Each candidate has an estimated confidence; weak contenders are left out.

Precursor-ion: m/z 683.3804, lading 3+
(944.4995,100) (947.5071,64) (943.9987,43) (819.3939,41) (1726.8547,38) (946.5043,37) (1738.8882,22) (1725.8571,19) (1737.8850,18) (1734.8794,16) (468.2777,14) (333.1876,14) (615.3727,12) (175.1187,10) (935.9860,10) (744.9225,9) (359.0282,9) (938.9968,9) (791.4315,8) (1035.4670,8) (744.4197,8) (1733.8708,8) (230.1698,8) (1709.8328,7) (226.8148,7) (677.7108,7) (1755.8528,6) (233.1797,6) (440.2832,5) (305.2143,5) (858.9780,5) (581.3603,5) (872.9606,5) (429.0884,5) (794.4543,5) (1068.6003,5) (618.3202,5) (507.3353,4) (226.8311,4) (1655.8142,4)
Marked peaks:
- y1 +R, 175.12
- y3 +SA, 333.19
- y6 +GVE, 618.32
- y8 +SN, 819.39
- y10 +TD, 1035.47
- b1 +[TMTpro]-Y, 468.28
- b2 +L, 581.36
- b3++ +K[TMTpro], 507.34
- b5++ +TD, 615.37
- b8++ +SNG, 744.42
- a1, 440.28
- precursor-NH3+++, 677.71
- tag ion, 305.21
- b8++ 13C, 744.92
ID: [TMTpro]-YLK[TMTpro]TDSNGVESAR (confidence 99%)
Modifications: a TMTpro tag on the N-terminus and a TMTpro tag on K3; Chemical formula: C76[13C]14H148N20[15N]4O29; Calculated monoisotopic mass: 2047.1195 Da; Precursor mass error: -0.1 ppm; Share of listed intensity explained: 24%; Source protein: YdiY protein (ydiY, Q6MRC5); Residues the ladder does not order: T4-D5, S6-N7, V9-E10, S11-A12

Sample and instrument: The specimen is from Bdellovibrio bacteriovorus HD100. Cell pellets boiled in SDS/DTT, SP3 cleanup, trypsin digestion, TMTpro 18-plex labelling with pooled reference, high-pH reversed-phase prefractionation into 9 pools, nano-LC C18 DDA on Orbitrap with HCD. Recorded for this sample: strain: HD100 and K-12 MG1655; material: cell pellet; genotype: wild type; medium: Ca/HEPES buffer. Proteins were digested with trypsin. Instrument = Orbitrap Fusion Lumos.